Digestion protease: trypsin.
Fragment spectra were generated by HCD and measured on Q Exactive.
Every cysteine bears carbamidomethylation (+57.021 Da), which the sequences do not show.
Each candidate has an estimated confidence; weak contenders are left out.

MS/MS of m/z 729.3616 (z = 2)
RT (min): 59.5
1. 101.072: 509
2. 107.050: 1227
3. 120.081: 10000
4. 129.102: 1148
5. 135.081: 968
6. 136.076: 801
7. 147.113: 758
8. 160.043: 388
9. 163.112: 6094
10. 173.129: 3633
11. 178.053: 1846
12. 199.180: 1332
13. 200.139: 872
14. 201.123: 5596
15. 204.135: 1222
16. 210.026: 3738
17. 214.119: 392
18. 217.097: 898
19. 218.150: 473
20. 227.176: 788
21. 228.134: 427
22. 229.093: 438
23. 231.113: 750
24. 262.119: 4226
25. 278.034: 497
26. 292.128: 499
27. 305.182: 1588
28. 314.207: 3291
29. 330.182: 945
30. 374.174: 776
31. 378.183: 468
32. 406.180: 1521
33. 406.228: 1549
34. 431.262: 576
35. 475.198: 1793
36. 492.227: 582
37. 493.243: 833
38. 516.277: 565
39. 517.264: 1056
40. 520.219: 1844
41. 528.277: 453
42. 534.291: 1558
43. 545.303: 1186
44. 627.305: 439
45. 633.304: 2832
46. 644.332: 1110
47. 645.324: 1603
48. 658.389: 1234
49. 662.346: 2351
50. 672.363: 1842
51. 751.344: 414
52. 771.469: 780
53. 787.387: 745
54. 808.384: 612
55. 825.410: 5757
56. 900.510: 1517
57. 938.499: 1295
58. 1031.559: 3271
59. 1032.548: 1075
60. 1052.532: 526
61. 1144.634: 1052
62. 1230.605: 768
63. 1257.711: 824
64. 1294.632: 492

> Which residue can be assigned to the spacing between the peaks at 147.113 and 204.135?
A difference of 57.022 is observed; it matches glycine (G), residue mass 57.021.

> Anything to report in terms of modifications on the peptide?
Yes - cyclisation to pyroglutamate on the N-terminus.

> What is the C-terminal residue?
K = lysine.

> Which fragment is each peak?
120.081 Imm-F | 825.410 y7 | 633.304 b5 | 662.346 y6 | 520.219 b4 | 645.324 y6-NH3 | 305.182 y3 | 534.291 y5 | 406.228 y4 | 406.180 b3 | 938.499 y8 | 204.135 y2 | 129.102 y1-H2O | 644.332 y6-H2O | 517.264 y5-NH3 | 136.076 Imm-Y | 147.113 y1 | 231.113 a2 | 808.384 y7-NH3 | 492.227 a4 | 516.277 y5-H2O | 1052.532 y9 | 101.072 Imm-Q | 378.183 a3

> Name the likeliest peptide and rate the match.
(pyro)-QFFNLYQQTTGK (0.90)

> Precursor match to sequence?
Using the theoretical m/z of 729.3566, one obtains an error of +6.8 ppm.

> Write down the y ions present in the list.
y1, y2, y3, y4, y5, y6, y7, y8 and y9.